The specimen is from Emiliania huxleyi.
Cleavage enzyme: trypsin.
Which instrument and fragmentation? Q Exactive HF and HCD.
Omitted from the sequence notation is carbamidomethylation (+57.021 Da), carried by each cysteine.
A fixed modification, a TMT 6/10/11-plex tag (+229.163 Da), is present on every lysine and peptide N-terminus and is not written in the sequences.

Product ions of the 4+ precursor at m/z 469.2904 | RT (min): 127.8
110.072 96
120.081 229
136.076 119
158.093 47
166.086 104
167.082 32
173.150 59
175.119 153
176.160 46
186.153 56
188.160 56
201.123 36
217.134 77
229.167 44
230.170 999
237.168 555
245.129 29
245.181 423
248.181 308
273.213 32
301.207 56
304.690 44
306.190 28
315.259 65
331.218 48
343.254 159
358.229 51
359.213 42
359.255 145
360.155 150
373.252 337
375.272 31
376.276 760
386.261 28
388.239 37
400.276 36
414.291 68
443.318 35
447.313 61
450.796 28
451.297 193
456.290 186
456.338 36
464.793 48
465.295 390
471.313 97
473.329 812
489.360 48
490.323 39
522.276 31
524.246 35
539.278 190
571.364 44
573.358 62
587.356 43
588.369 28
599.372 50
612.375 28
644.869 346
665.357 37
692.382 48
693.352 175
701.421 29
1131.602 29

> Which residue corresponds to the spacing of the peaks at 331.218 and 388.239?
Between the peaks lies a gap of 57.021, matching glycine (G), for which the residue mass is 57.021.

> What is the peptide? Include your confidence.
TGKPSPFDIPK
Estimated confidence: 0.99

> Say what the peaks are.
  230.170 cleaved tag
  473.329 y(2)
  376.276 y(1)
  237.168 y(2)++
  465.295 b(5)++
  644.869 b(8)++
  373.252 b(3)++
  120.081 F immonium
  456.290 b(5)-H2O++
  360.155 internal PFD
  217.134 internal PF-CO
  599.372 internal GKPS
  331.218 b(1)
  587.356 b(7)++
  388.239 b(2)
  245.129 internal PF

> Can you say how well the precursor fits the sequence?
The m/z should be 469.2893 in theory, so the error is +2.3 ppm.

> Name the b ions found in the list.
b1, b2, b3, b5, b7 and b8.